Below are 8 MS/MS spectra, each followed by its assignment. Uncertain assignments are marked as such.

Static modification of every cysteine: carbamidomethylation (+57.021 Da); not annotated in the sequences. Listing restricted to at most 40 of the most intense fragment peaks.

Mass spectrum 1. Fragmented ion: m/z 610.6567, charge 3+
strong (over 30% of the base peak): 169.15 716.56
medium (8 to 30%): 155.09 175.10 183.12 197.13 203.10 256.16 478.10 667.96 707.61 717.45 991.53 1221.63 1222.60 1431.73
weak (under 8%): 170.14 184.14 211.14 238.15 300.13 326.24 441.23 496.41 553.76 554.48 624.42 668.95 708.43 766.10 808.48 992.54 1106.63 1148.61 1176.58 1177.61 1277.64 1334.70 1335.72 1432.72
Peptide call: MAPVPLDDSNR[+10.0083]PASLTK[+8.0142], 0.99
PTMs: a heavy SILAC label on R11 and a heavy SILAC label on K17
Precursor mass error: +0.6 ppm
Species: Homo sapiens
Labelled peaks: {"y(1)": 155.09, "y(2)": 256.16, "y(6)": 624.42, "y(9)": 991.53, "y(10)": 1106.63, "y(10)(2+)": 553.76, "y(11)": 1221.63, "y(12)": 1334.70, "y(12)(2+)": 667.96, "y(13)": 1431.73, "y(13)(2+)": 716.56, "y(14)(2+)": 766.10, "b(2)": 203.10, "b(3)": 300.13, "y(2)-H2O": 238.15, "y(13)-H2O(2+)": 707.61, "a(2)": 175.10, "y(13)(3+) or b(5)-H2O": 478.10, "y(9) isotope": 992.54, "y(11) isotope": 1222.60, "y(12) isotope": 1335.72, "y(13) isotope": 1432.72}

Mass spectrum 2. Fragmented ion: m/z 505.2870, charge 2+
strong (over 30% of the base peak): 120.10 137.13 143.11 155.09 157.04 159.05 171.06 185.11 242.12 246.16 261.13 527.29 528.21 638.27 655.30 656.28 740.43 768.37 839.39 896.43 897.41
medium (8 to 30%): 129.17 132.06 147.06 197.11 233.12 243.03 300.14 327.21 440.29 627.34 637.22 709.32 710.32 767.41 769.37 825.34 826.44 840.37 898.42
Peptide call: IGALQGAVDR[+10.0083], 0.99
PTMs: a heavy SILAC label on R10
Precursor mass error: +0.3 ppm
Species: Homo sapiens
Labelled peaks: {"y(1)": 185.11, "y(2)": 300.14, "y(5)": 527.29, "y(6)": 655.30, "y(7)": 768.37, "y(8)": 839.39, "y(9)": 896.43, "b(2)": 171.06, "b(3)": 242.12, "b(9)": 825.34, "y(6)-H2O": 637.22, "a(2)": 143.11, "a(4)": 327.21, "y(5) isotope": 528.21, "y(6) isotope": 656.28, "y(7) isotope": 769.37, "y(8) isotope": 840.37}

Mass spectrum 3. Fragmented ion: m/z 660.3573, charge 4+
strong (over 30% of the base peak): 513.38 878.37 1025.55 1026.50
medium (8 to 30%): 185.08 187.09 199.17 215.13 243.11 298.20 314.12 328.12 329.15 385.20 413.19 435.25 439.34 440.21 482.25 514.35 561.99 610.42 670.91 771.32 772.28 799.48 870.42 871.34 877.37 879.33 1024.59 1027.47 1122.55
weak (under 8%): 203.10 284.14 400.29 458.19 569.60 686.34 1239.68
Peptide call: LEGSAPTDVLDSLTTIPELK[+8.0142]DHLR[+10.0083], 0.99
PTMs: a heavy SILAC label on K20 and a heavy SILAC label on R24
Precursor mass error: +0.8 ppm
Species: Homo sapiens
Labelled peaks: {"y(1)": 185.08, "y(2)": 298.20, "y(3)": 435.25, "y(5)": 686.34, "y(6)": 799.48, "y(6)(2+)": 400.29, "y(8)": 1025.55, "y(8)(2+)": 513.38, "y(10)": 1239.68, "y(11)(2+)": 670.91, "b(2)": 243.11, "b(5)": 458.19, "b(8)": 771.32, "b(9)": 870.42, "b(5)-H2O": 440.21, "a(2)": 215.13, "b(8) isotope": 772.28, "y(8) isotope": 1026.50}

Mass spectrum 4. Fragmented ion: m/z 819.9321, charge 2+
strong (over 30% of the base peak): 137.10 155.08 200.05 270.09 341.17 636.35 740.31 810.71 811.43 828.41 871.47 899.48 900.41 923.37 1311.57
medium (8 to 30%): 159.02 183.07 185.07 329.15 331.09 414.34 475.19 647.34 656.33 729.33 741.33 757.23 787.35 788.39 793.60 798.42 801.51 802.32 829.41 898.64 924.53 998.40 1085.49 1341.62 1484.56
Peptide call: unknown

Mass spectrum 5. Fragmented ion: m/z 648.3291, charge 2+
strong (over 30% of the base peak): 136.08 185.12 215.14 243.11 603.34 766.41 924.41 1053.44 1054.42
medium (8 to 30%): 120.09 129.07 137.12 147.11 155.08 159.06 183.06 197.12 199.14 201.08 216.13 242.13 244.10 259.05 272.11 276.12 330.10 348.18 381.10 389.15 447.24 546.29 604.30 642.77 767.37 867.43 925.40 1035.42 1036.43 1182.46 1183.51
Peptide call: IEEGTYGVVYR[+10.0083], 0.99
PTMs: a heavy SILAC label on R11
Precursor mass error: +0.3 ppm
Labelled peaks: {"y(1)": 185.12, "y(2)": 348.18, "y(3)": 447.24, "y(4)": 546.29, "y(5)": 603.34, "y(6)": 766.41, "y(7)": 867.43, "y(8)": 924.41, "y(9)": 1053.44, "y(10)": 1182.46, "b(2)": 243.11, "y(2)-H2O": 330.10, "y(9)-H2O": 1035.42, "a(2)": 215.14, "immonium Y": 136.08, "y(5) isotope": 604.30, "y(6) isotope": 767.37, "y(8) isotope": 925.40, "y(9) isotope": 1054.42, "y(10) isotope": 1183.51}

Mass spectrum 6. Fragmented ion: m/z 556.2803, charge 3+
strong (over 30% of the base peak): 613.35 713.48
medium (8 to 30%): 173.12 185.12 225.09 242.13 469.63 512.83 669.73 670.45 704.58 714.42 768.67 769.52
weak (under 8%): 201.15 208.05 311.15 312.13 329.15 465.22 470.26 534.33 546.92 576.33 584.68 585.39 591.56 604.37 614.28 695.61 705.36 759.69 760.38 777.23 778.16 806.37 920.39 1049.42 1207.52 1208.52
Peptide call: LQSIGTENTEENR[+10.0083]R[+10.0083], 0.99
PTMs: a heavy SILAC label on R13 and a heavy SILAC label on R14
Precursor mass error: +0.3 ppm
Species: Homo sapiens
Labelled peaks: {"y(1)": 185.12, "y(3)": 465.22, "y(7)(2+)": 469.63, "y(8)(2+)": 534.33, "y(9)(2+)": 584.68, "y(10)(2+)": 613.35, "y(11)(2+)": 669.73, "y(12)(2+)": 713.48, "y(13)(2+)": 777.23, "b(2)": 242.13, "b(3)": 329.15, "y(6)-H2O": 806.37, "y(7)-H2O": 920.39, "y(8)-H2O": 1049.42, "y(10)-H2O": 1207.52, "y(10)-H2O(2+)": 604.37, "y(12)-H2O(2+)": 704.58, "y(13)-H2O(2+)": 768.67, "y(13)-H2O(3+)": 512.83, "b(2)-NH3": 225.09, "b(3)-H2O": 311.15, "y(10)-H2O isotope": 1208.52}

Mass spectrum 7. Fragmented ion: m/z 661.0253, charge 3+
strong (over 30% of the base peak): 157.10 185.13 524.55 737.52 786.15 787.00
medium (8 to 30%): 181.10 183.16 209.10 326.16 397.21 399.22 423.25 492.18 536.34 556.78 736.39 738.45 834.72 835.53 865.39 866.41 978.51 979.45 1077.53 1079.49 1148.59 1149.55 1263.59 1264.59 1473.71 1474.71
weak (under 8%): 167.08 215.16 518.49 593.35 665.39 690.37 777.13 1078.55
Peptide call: AIEPPPLDAVIEAEHTLR[+10.0083], 0.99
PTMs: a heavy SILAC label on R18
Precursor mass error: -0.8 ppm
Species: Homo sapiens
Labelled peaks: {"y(3)": 399.22, "y(4)": 536.34, "y(5)": 665.39, "y(6)": 736.39, "y(7)": 865.39, "y(8)": 978.51, "y(9)": 1077.53, "y(10)": 1148.59, "y(11)": 1263.59, "y(13)": 1473.71, "y(13)(2+)": 737.52, "y(13)(3+)": 492.18, "y(14)(2+)": 786.15, "y(14)(3+)": 524.55, "y(15)(2+)": 834.72, "y(15)(3+)": 556.78, "y(14)-H2O(2+)": 777.13, "a(2)": 157.10, "a(7)": 690.37, "y(1) or b(2)": 185.13, "y(7) isotope": 866.41, "y(8) isotope": 979.45, "y(9) isotope": 1078.55, "y(10) isotope": 1149.55, "y(11) isotope": 1264.59, "y(13) isotope": 1474.71}

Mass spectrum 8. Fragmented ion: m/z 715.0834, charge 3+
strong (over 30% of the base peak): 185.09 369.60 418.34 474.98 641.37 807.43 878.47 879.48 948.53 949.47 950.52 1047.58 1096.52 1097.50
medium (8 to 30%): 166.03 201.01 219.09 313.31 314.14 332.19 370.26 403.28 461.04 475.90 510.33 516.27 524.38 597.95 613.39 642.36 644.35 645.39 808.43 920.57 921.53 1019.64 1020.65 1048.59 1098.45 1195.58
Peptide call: IR[+10.0083]FTLPPLVFAAYQLAFR[+10.0083], 0.99
PTMs: a heavy SILAC label on R2 and a heavy SILAC label on R18
Precursor mass error: +1.2 ppm
Species: Homo sapiens
Labelled peaks: {"y(1)": 185.09, "y(2)": 332.19, "y(3)": 403.28, "y(4)": 516.27, "y(5)": 644.35, "y(6)": 807.43, "y(7)": 878.47, "y(8)": 949.47, "y(9)": 1096.52, "y(10)": 1195.58, "b(5)": 641.37, "b(6)(2+)": 369.60, "b(7)(2+)": 418.34, "b(8)": 948.53, "b(8)(2+)": 474.98, "b(9)": 1047.58, "b(9)(2+)": 524.38, "b(10)(2+)": 597.95, "y(2)-H2O": 314.14, "b(4)-H2O": 510.33, "a(5)": 613.39, "a(8)": 920.57, "b(5) isotope": 642.36, "y(5) isotope": 645.39, "y(7) isotope": 879.48, "y(8) isotope": 950.52, "b(9) isotope": 1048.59, "y(9) isotope": 1097.50}

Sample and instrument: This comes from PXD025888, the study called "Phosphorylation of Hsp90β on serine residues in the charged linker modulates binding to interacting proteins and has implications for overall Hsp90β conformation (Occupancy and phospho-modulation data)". organism=Homo sapiens. Spectra from Orbitrap Fusion. Fragments were measured at unit resolution, so match them within 0.5 m/z.